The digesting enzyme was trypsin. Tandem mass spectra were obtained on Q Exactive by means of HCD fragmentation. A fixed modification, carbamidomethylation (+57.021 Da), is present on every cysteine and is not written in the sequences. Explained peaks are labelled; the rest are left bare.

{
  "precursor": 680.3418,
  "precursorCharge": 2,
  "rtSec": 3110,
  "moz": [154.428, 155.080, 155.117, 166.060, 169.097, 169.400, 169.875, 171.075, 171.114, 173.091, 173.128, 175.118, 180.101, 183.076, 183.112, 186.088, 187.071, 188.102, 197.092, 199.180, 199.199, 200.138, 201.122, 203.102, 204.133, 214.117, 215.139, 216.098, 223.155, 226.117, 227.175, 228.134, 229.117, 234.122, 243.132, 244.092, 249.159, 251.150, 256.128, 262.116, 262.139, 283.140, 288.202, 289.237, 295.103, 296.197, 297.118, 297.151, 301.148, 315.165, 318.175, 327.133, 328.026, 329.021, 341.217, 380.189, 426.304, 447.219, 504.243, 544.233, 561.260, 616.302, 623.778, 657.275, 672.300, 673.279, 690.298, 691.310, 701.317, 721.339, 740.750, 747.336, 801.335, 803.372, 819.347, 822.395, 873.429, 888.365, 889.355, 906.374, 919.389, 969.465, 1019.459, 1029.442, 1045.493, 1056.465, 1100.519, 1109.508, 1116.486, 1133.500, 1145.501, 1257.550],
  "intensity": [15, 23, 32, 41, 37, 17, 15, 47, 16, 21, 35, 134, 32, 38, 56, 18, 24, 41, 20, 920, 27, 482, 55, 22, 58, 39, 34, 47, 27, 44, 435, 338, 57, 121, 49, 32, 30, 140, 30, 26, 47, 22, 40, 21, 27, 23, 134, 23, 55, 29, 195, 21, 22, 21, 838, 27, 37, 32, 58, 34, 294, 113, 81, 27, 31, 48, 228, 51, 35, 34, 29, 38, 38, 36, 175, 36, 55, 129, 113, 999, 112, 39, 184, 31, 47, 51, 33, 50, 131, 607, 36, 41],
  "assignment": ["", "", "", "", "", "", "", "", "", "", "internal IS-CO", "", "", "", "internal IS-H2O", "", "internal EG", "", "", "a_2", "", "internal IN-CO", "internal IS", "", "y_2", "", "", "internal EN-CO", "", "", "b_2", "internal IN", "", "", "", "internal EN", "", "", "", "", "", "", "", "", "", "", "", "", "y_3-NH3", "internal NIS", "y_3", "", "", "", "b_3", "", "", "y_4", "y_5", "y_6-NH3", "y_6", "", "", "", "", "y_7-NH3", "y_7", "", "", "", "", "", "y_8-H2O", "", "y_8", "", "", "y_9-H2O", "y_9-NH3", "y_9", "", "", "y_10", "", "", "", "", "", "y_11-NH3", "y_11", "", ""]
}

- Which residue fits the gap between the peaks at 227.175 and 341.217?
  Observed difference: 114.042. Matching residue: asparagine (N). Residue mass: 114.043.

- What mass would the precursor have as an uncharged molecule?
  1358.669 Da, where the mass equals 2 times (m/z − 1.00728).

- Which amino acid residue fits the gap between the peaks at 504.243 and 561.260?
  It works out to 57.017, which fits glycine (G) (residue mass 57.021).

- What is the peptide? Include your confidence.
  - IINISEEGGENGK 0.99

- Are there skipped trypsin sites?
  Count: 0.